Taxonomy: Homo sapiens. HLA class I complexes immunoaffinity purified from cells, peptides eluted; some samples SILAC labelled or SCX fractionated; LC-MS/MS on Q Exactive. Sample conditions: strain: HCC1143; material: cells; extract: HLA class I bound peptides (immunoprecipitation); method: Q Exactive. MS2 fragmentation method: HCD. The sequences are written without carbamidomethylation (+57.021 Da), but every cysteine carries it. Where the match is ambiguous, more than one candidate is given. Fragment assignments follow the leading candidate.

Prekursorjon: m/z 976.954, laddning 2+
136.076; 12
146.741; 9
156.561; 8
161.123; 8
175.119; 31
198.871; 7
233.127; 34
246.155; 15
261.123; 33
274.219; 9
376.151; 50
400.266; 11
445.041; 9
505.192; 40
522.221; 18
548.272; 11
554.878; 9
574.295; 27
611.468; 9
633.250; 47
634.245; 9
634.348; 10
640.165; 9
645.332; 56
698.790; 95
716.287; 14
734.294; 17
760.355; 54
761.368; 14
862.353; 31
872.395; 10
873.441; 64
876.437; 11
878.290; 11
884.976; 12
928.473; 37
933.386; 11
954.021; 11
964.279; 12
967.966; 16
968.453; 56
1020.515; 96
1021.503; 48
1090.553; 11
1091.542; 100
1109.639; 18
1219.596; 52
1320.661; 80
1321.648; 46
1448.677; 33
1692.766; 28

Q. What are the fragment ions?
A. {"175.119": "y1", "246.155": "y2", "574.295": "y5", "645.332": "y6", "760.355": "y7", "873.441": "y8", "1020.515": "y9", "1091.542": "y10", "1219.596": "y11", "1320.661": "y12", "1692.766": "y15", "261.123": "b2", "376.151": "b3", "505.192": "b4", "633.250": "b5", "734.294": "b6", "862.353": "b7", "933.386": "b8", "716.287": "b6-18", "233.127": "a2", "968.453": "p-17^2", "136.076": "Imm-Y"}

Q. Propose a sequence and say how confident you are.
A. PYDEQTQAFIDAAQEAR (prob. 99%)

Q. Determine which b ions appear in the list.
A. b2, b3, b4, b5, b6, b7 and b8.

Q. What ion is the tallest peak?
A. The annotation at m/z 1091.542 is y10, which stands for the last 10 residues (AFIDAAQEAR), charge 1+.

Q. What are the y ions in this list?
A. y1, y2, y5, y6, y7, y8, y9, y10, y11, y12 and y15.

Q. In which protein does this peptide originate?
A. Glucosidase 2 subunit beta (PRKCSH, P14314), residues 358 to 374.